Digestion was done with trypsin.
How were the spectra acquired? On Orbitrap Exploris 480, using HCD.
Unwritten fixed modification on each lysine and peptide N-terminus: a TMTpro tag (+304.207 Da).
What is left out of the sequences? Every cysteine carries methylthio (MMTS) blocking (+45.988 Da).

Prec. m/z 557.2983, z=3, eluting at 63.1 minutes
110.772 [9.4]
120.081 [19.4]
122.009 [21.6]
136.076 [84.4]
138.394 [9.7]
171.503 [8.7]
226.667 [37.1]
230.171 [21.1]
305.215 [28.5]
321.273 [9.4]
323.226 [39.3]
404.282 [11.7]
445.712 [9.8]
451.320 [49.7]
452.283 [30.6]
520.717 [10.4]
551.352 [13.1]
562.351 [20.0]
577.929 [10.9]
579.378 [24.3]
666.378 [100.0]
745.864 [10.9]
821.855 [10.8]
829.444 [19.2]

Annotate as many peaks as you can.
* 666.378 = b3
* 136.076 = immonium Y
* 451.320 = y1
* 452.283 = b1
* 305.215 = intact tag
* 579.378 = y2
* 562.351 = y2-17
* 120.081 = immonium F
* 829.444 = b4
* 551.352 = b2

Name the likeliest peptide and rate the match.
#1 FVDYCLQK: secure, 99%